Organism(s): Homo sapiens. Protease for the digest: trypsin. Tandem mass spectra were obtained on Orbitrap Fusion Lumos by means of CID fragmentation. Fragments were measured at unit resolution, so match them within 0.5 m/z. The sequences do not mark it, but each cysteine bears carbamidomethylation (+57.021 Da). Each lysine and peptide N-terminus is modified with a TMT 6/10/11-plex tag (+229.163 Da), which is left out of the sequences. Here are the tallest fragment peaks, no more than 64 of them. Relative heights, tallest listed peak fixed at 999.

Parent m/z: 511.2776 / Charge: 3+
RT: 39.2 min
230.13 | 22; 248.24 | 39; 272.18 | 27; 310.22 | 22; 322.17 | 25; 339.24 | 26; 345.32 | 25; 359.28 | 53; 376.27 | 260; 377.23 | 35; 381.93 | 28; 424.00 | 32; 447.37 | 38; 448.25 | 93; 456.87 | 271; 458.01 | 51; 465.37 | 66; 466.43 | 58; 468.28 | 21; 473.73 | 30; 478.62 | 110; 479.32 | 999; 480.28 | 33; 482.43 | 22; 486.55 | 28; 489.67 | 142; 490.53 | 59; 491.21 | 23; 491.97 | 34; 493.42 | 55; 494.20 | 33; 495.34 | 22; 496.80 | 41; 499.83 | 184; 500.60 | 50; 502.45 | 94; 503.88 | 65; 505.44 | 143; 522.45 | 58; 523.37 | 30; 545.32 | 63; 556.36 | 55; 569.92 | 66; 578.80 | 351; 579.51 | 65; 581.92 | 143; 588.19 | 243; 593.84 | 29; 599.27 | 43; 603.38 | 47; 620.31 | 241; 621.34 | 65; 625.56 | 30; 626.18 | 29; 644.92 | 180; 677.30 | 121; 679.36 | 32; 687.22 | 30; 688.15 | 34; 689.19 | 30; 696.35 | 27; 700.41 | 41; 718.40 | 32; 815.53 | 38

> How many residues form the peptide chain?
Length: 9 residues.

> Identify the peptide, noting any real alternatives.
EM(ox)NPPDNIK
Confidence in the match: 99%

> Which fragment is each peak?
y1 (376.27), y1 M+1 (377.23), y6-NH3 2+ or y6-H2O 2+ (448.25), y6 2+ (456.87), b8 2+ (578.80), b3 (620.31), b3 M+1 (621.34), y4 (718.40), y5 (815.53)

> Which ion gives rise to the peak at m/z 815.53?
What appears at m/z 815.53 is y5, namely the last 5 residues (PDNIK), charge 1+.

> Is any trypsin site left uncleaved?
Missed sites: 0.